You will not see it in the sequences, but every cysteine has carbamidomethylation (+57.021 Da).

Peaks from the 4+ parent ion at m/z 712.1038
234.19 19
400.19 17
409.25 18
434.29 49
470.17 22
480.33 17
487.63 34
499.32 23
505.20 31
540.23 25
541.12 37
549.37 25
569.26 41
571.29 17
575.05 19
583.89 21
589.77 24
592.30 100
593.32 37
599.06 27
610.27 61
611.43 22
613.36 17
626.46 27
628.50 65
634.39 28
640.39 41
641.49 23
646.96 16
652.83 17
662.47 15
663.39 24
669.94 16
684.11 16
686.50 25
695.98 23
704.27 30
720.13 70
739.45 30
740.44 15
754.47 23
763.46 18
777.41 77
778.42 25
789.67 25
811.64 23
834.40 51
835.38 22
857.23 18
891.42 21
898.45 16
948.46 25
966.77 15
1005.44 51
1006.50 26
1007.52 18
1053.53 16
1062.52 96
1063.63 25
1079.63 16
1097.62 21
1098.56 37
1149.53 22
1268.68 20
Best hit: EKLASVPSGGGGGVAVASATSGGGGGGGASAAESK
Confidence: 99%
Other possibilities: none found
Mods: none
Chemical formula: C115H193N37O47
Monoisotopic mass: 2844.3850 Da
Precursor mass error: +0.4 ppm
Bond coverage: 17 of 34
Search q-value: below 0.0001
Protein's organism: Arabidopsis thaliana
Neutral mass: 2844.386 Da
Order taken from the database: E1-V6, P7-G13, A17-T20, A32-E33, S34-K35
Annotated peaks: 234.19 y2, 434.29 y4, 505.20 y5, 592.30 y6, 663.39 y7, 777.41 y9, 834.40 y10, 891.42 y11, 948.46 y12, 1005.44 y13, 1062.52 y14, 1149.53 y15, 628.50 b6, 1097.62 b13, 549.37 b13 2+, 599.06 b14 2+, 634.39 b15 2+, 684.11 b16 2+, 695.98 y18-H2O 2+, 1079.63 b13-H2O, 789.67 b19-H2O 2+ or y20 2+, 593.32 y6 13C, 778.42 y9 13C, 835.38 y10 13C

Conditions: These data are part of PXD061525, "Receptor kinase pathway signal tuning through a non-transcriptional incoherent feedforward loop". organism=Arabidopsis thaliana. The sample: treatment: CLE45 peptide; material: roots; dose: 20 nM; time: 3 h treatment; extract: anti-GFP immunoprecipitate, gel lane 15-250 kDa. Digestion of the proteins employed trypsin. Instrument for these spectra: Orbitrap Fusion. MS2 resolution: low (0.5 m/z tolerance).